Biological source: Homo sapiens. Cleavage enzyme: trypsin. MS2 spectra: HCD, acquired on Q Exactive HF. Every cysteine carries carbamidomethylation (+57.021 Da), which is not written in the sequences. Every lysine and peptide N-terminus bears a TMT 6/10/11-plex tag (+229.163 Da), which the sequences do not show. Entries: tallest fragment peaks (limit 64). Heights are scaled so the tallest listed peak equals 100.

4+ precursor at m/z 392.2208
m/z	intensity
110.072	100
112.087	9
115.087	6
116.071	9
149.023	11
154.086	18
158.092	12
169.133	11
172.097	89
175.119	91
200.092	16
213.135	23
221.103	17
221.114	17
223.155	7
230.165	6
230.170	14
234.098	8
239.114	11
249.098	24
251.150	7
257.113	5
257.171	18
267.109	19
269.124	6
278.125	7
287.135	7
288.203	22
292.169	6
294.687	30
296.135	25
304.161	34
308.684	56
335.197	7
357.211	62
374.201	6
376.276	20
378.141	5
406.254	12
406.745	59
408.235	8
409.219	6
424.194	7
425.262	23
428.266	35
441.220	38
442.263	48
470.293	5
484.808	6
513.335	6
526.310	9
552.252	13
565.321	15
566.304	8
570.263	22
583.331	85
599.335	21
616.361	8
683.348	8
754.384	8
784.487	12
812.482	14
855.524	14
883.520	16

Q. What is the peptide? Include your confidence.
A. RTEPVALEHER
Confidence: very high

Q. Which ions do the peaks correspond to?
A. {"y1+": 175.119, "y2+": 304.161, "y3+": 441.220, "y3++": 221.114, "y4+": 570.263, "y5+": 683.348, "y6+": 754.384, "b3+": 616.361, "b3++": 308.684, "b4++": 357.211, "b5+": 812.482, "b5++": 406.745, "b6+": 883.520, "b6++": 442.263, "y1-NH3+": 158.092, "y2-NH3+": 287.135, "y3-NH3+": 424.194, "y4-H2O+": 552.252, "b2-NH3+": 470.293, "b3-NH3+": 599.335, "a5+": 784.487, "a6+": 855.524, "internal EH-CO": 239.114, "internal EH-H2O": 249.098, "internal EH": 267.109, "immonium H": 110.072, "immonium R-NH3": 112.087, "whole tag": 230.170}

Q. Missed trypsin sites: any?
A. Yes; the enzyme missed 1, after R1.